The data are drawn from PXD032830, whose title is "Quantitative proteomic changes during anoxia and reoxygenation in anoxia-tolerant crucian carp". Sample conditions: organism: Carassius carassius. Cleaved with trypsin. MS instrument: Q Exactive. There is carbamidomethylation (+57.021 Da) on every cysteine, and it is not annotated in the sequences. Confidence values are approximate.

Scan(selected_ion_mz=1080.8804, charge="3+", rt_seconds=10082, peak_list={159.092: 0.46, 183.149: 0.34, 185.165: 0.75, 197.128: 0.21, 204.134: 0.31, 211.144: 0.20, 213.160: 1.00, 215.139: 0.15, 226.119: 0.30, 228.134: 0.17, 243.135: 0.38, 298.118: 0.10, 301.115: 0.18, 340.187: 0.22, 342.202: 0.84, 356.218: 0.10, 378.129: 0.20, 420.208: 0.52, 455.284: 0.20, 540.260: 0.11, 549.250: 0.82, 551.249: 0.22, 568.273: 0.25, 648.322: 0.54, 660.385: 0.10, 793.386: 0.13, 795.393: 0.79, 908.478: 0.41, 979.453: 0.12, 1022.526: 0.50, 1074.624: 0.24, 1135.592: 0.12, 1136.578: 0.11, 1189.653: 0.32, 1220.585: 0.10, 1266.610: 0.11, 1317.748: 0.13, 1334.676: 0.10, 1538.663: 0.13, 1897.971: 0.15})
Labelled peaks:
204.13: y(2) +GK
420.21: y(4) +SE
549.25: y(5) +E
648.32: y(6) +V
795.39: y(7) +F
908.48: y(8) +L
1022.53: y(9) +N
1135.59: y(10) +L
213.16: b(2) +VL
342.20: b(3) +E
455.28: b(4) +L
185.17: a(2)
183.15: internal-LP-CO
211.14: internal-LP
215.14: internal-LE-CO
226.12: internal-PQ
228.13: internal-LN
243.14: internal-LE
301.12: internal-AND
340.19: internal-ELP
356.22: internal-LEL
540.26: internal-PQWQ
568.27: internal-PIENN
159.09: imm(W)
Sequence: VLELPIENNPQWQLANDMLNLFVESEGK
Posterior probability: 0.90
Monoisotopic mass: 3239.6173 Da
Explained intensity: 80%
Bond coverage: 11 of 27
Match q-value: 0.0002
Precursor neutral mass: 3239.619 Da
Stretches of unproven order: V1-L2, P5-M18, S25-E26, G27-K28